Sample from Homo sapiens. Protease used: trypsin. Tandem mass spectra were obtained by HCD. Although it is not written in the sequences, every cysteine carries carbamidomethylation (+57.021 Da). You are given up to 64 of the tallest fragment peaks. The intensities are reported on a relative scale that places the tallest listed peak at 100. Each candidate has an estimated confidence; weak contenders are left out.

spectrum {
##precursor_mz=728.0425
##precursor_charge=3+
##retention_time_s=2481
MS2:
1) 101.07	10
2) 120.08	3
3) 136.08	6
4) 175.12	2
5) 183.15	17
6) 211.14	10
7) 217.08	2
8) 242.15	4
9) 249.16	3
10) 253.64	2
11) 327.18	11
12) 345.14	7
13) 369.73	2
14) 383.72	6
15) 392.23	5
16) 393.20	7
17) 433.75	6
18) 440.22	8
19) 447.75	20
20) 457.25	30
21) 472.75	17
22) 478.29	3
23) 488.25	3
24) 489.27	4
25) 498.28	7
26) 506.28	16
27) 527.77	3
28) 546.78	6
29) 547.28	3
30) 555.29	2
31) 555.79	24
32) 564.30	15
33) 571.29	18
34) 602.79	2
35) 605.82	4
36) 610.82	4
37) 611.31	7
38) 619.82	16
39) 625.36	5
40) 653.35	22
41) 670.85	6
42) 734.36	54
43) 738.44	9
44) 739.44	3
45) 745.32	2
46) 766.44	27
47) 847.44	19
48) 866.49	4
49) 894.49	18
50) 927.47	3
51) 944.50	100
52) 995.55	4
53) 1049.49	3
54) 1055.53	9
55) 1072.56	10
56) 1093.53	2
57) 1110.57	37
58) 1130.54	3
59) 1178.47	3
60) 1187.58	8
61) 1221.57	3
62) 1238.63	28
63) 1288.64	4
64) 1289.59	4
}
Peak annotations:
175.12,y1
457.25,y4
571.29,y5
734.36,y6
847.44,y7
944.50,y8
472.75,y8++
1072.56,y9
1187.58,y10
1288.64,y11
393.20,b3
506.28,b4
253.64,b4++
653.35,b5
327.18,b5++
766.44,b6
383.72,b6++
894.49,b7
447.75,b7++
995.55,b8
498.28,b8++
1110.57,b9
555.79,b9++
1238.63,b10
619.82,b10++
440.22,y4-NH3
927.47,y8-NH3
1055.53,y9-NH3
489.27,b8-H2O++
546.78,b9-H2O++
547.28,b9-NH3++
610.82,b10-H2O++
611.31,b10-NH3++
478.29,a4
625.36,a5
738.44,a6
183.15,int. PI-CO
211.14,int. PI
217.08,int. TD
242.15,int. LQ
345.14,int. QTD
101.07,immonium Q
120.08,immonium F
136.08,immonium Y
Rank 1: (ac)-RGHLFLQTDQPIYNPGQR (confidence 99%)
Calculated mass: 2181.1079 Da
Precursor error: -1.0 ppm
Explained intensity: 89%
Backbone bonds with an ion: 13 of 17
Neutral mass: 2181.106 Da
Residues whose order the peaks leave open: R1-H3, P15-Q17